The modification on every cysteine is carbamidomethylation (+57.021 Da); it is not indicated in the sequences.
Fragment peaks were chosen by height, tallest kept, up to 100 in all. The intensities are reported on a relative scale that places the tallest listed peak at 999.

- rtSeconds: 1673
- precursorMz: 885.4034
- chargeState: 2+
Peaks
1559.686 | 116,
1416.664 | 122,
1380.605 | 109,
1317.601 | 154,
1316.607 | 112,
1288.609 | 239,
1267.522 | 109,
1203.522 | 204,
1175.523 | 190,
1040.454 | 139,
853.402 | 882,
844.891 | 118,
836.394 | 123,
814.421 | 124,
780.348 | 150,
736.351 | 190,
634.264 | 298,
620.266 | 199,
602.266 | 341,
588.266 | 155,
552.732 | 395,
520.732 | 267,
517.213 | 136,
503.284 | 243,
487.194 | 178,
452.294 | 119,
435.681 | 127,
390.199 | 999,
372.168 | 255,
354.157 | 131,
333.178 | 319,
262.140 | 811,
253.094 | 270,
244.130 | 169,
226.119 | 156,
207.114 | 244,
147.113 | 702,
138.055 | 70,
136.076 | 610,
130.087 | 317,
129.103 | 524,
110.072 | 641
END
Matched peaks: immonium H = 110.07, y1-H2O = 129.10, y1-NH3 = 130.09, immonium Y = 136.08, y1 = 147.11, a2 = 207.11, y2-H2O = 244.13, int HD = 253.09, y2 = 262.14, y3 = 333.18, b3-H2O = 354.16, b3 = 372.17, y4 = 390.20, b4 = 487.19, y5 = 503.28, b9 2+ = 552.73, b10 2+ = 634.26, p-CH4SO 2+ = 853.40, b9-CH4SO = 1040.45, b10-CH4SO = 1203.52, b10 = 1267.52, b11-CH4SO = 1316.61, b11-CH4SO isotope = 1317.60, b11 = 1380.61, b14-CH4SO = 1559.69
Interpretation: AYHDM(ox)REANYIGADK
Match confidence: high, 99%
Could also be: none close
Modifications: oxidation on M5
Elemental formula: C75H112N22O26S
Monoisotopic mass: 1768.7839 Da
Explained intensity: 76%
Measured neutral mass: 1768.792 Da
Stretches of unproven order: A1-H3, M5-N9

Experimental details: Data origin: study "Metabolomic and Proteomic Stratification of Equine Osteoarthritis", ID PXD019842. Sample source (organism): Equus caballus. Sample conditions: material: synovial fluid; extract: ProteoMiner depleted. The proteins had been digested by trypsin. Run on Q Exactive.